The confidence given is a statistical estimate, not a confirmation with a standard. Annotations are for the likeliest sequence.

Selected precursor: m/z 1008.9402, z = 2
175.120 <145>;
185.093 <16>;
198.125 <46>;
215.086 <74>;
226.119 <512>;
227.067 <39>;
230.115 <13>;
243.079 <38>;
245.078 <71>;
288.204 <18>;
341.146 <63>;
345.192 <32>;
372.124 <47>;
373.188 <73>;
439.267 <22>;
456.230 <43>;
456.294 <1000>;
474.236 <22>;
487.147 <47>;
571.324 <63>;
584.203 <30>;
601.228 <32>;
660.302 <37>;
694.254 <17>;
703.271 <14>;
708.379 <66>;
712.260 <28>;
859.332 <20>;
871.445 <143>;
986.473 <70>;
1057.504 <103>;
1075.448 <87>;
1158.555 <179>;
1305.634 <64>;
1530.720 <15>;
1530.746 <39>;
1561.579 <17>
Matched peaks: 175.120 [y1], 198.125 [int(PQ-CO)], 215.086 [a2], 226.119 [int(PQ)], 227.067 [int(ED-H2O)], 243.079 [b2], 245.078 [int(ED)], 288.204 [y2], 341.146 [int(DPQ)], 372.124 [b3], 373.188 [int(PQF)], 439.267 [y4-NH3], 456.294 [y4], 474.236 [int(PQFT)], 487.147 [b4], 571.324 [y5], 584.203 [b5], 660.302 [int(PQFTAD)], 694.254 [b6-H2O], 708.379 [y6], 712.260 [b6], 859.332 [b7], 871.445 [y7], 986.473 [y8], 1057.504 [y9], 1158.555 [y10], 1305.634 [y11], 1530.746 [y13], 1561.579 [b13]
Best match: C(pyrocam)VEDPQFTADYHDPALR (75%)

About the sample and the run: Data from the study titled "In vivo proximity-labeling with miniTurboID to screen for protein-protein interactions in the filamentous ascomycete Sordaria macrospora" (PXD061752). Sample: Sordaria macrospora. Sample details: material: mycelium, biotin affinity-enriched proteins; medium: Biomalt maize medium. enzyme=trypsin. The instrument in this experiment was Q Exactive HF. Peaks come from MaxQuant's processed lists, in which most multiply charged fragments are given as 1+.